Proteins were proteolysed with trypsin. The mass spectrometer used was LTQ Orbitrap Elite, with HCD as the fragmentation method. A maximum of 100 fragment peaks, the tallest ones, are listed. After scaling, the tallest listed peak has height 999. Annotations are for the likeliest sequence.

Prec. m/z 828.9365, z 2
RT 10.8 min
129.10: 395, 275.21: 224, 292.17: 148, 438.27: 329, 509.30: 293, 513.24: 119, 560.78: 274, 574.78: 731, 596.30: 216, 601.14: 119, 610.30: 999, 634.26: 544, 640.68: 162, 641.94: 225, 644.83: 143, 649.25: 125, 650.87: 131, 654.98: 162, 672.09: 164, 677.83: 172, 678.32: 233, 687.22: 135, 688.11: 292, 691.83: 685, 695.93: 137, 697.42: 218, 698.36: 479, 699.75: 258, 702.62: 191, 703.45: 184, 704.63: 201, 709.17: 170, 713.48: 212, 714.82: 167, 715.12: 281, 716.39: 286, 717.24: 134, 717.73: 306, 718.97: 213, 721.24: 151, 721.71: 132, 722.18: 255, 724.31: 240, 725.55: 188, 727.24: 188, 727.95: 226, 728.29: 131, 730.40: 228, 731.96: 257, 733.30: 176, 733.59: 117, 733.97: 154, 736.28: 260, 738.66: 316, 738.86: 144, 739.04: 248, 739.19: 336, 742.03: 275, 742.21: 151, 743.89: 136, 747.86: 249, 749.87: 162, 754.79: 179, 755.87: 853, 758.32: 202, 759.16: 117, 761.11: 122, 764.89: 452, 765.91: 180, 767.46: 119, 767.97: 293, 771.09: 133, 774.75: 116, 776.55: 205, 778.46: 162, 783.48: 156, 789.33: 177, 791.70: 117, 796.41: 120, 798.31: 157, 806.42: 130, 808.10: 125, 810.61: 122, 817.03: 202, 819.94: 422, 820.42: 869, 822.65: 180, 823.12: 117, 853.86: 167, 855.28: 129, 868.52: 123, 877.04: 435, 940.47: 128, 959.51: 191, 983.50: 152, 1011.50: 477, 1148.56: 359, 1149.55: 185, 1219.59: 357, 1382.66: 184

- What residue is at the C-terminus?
  Lysine (K)

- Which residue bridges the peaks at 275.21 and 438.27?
  The observed gap, 163.06, agrees with the residue mass of tyrosine (Y), 163.06.

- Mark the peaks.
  {"275.21": "y2 +KK", "438.27": "y3 +Y", "509.30": "y4 +A", "959.51": "y8", "698.36": "b6", "1011.50": "b9 +NQA", "1148.56": "b10 +H", "574.78": "b10++", "1219.59": "b11 +A", "610.30": "b11++", "1382.66": "b12 +Y", "691.83": "b12++", "755.87": "b13++ +K", "129.10": "y1-H2O", "983.50": "a9", "820.42": "precursor-NH3++"}

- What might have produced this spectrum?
  ANQRLDNQAHAYKK - confident

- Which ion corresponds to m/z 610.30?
  m/z 610.30 is labelled b11++, which refers to the first 11 residues (ANQRLDNQAHA), charge 2+.

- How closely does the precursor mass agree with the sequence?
  +5.6 ppm, based on a calculated m/z of 828.9319.